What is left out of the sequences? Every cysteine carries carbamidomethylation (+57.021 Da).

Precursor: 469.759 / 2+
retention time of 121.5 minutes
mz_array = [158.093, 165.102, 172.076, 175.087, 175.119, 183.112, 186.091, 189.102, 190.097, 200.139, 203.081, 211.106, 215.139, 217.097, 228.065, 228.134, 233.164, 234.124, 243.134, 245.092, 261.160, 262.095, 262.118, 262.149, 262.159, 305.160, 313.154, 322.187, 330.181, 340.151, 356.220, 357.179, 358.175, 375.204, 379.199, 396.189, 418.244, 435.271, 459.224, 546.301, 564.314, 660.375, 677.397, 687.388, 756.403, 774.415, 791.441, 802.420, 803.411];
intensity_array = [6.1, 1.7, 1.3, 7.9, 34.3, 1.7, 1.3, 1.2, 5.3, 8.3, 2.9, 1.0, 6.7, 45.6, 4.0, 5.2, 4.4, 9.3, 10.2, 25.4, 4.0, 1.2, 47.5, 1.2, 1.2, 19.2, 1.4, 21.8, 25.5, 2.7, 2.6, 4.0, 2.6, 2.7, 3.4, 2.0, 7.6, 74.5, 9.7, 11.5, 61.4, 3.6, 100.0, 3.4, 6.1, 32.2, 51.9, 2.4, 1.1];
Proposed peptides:
- FNLELFR (very strong)
PTMs: none | Molecular formula: C45H67N11O11 | Calculated mass: 937.5022 Da | Intensity explained: 80% | Bonds covered: 6 of 6 | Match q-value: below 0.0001 | Measured neutral mass: 937.503 Da | Order not shown by the fragments: none
Ions assigned: 158.093: y1-NH3, 175.119: y1, 200.139: internal-NL-CO, 215.139: internal-LE-CO, 228.134: internal-NL, 233.164: internal-LF-CO, 234.124: a2, 243.134: internal-LE, 245.092: b2-NH3, 261.160: internal-LF, 262.118: b2, 305.160: y2-NH3, 322.187: y2, 356.220: internal-LEL, 357.179: internal-NLE, 358.175: b3-NH3, 375.204: b3, 418.244: y3-NH3, 435.271: y3, 546.301: y4-H2O, 564.314: y4, 660.375: y5-NH3, 677.397: y5, 774.415: y6-NH3, 791.441: y6

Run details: The sample: organism: Bdellovibrio bacteriovorus; material: cells; extract: whole cell extract; method: Q Exactive, HCD, 120 min gradient. The peptides come from proteins digested with trypsin. The data were collected using HCD fragmentation.